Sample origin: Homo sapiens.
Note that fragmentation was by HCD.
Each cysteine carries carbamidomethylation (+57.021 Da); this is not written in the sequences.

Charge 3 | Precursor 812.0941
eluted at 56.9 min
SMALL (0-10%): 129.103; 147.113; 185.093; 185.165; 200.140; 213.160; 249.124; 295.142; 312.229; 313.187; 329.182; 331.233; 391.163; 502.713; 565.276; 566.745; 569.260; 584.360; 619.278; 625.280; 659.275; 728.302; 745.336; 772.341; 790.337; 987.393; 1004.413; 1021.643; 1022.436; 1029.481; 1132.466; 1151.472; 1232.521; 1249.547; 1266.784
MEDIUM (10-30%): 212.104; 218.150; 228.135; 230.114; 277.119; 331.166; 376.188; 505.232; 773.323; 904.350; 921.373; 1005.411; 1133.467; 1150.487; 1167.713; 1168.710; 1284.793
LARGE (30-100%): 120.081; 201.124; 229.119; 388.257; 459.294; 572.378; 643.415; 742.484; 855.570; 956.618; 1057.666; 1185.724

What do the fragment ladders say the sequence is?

The neutral mass calculated from the precursor m/z 812.0941 and charge 3+ is 2433.260 Da.

y series from the C-terminal end, starting value H2O + H+ (19.018):
y1 147.113: +128.095 = K
y2 218.150: +71.037 = A
y3 331.233: +113.083 = L/I
y4 388.257: +57.024 = G
y5 459.294: +71.037 = A
y6 572.378: +113.084 = L/I
y7 643.415: +71.037 = A
y8 742.484: +99.069 = V
y9 855.570: +113.086 = L/I
y10 956.618: +101.048 = T
y11 1057.666: +101.048 = T
y12 1185.724: +128.058 = Q
y13 1284.793: +99.069 = V
Last y ion to whole peptide (MH+): 1149.47 = a stretch that the mass alone does not identify

b series (read from the N-terminus; start 1.007, a proton):
b2 229.119: +228.112 = possibly D + L/I, or E + V, or M + P (order not shown)
b3 376.188: +147.069 = F
b4 505.232: +129.044 = E
b5 619.278: +114.046 = N
b7 790.337: +171.059 = possibly G + N (order not shown)
b8 921.373: +131.036 = M
b9 1022.436: +101.063 = T
b10 1150.487: +128.051 = Q
b11 1249.547: +99.060 = V

Together the steps give [gap 228.112]FEN[gap 171.059]MTQVQTTLVALAGLAK, with each open stretch written as its mass. L stands for leucine or isoleucine, which have the same mass.

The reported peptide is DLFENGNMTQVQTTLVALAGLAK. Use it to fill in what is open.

DL weighs 228.111, for the gap of 228.112.
GN weighs 171.064, for the gap of 171.059.
Calculated mass 2433.257 Da; observed 2433.260 Da.

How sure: 99%
Interpreted peaks: 120.081 F immonium; 129.103 y1-18; 147.113 y1; 185.165 internal-LV-28; 200.140 y2-18; 201.124 a2; 212.104 internal-TQ-18; 213.160 internal-LV; 218.150 y2; 228.135 internal-QV; 229.119 b2; 230.114 internal-TQ; 249.124 internal-FE-28; 277.119 internal-FE; 313.187 internal-ALAG; 329.182 internal-TQV; 331.233 y3; 376.188 b3; 388.257 y4; 391.163 internal-FEN; 459.294 y5; 505.232 b4; 572.378 y6; 584.360 y12-18(2+); 619.278 b5; 643.415 y7; 659.275 b6-17; 742.484 y8; 790.337 b7; 855.570 y9; 904.350 b8-17; 921.373 b8; 956.618 y10; 1004.413 b9-18; 1005.411 b9-18+i; 1022.436 b9; 1057.666 y11; 1132.466 b10-18; 1133.467 b10-17; 1150.487 b10; 1167.713 y12-18; 1185.724 y12; 1232.521 b11-17; 1249.547 b11; 1266.784 y13-18; 1284.793 y13